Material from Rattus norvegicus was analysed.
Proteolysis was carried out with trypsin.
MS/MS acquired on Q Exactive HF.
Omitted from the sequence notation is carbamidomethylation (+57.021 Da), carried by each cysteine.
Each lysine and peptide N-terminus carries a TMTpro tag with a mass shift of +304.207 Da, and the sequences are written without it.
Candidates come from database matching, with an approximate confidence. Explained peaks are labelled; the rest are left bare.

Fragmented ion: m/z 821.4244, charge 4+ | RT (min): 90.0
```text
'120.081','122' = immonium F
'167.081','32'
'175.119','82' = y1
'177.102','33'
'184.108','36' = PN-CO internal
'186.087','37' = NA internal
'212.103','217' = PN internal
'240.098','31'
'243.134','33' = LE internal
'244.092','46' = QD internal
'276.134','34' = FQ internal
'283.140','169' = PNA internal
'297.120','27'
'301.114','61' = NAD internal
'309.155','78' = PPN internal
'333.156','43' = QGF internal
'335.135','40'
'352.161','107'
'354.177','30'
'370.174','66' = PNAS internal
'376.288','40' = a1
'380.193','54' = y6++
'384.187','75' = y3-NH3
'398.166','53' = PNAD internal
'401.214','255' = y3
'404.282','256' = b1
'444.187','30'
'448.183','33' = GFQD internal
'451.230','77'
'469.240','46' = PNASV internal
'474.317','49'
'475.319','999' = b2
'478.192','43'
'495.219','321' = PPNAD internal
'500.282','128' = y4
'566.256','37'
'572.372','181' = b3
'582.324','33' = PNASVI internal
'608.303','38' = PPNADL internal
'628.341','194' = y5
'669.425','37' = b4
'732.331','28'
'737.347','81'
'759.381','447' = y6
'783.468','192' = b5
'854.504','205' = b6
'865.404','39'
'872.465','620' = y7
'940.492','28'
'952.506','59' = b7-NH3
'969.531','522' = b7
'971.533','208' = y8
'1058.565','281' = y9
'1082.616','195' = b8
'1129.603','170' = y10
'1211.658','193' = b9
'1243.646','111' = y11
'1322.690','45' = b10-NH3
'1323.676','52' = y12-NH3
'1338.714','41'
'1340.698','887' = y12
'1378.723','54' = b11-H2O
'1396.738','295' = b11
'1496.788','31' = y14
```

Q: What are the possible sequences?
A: VAPPNADLEQGFQDGVPNASVIMQVPER (99%)

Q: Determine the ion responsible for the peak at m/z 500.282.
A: The ion y4 accounts for m/z 500.282: the last 4 residues (VPER), charge 1+.

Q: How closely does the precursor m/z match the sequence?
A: Computed m/z 821.4242, giving +0.3 ppm error.

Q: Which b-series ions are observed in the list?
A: b1, b2, b3, b4, b5, b6, b7, b8, b9 and b11.

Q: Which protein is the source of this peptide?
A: Mitochondrial fission factor (Mff, Q4KM98), residues 29 to 56; the same sequence is also encoded elsewhere (other genes: 1).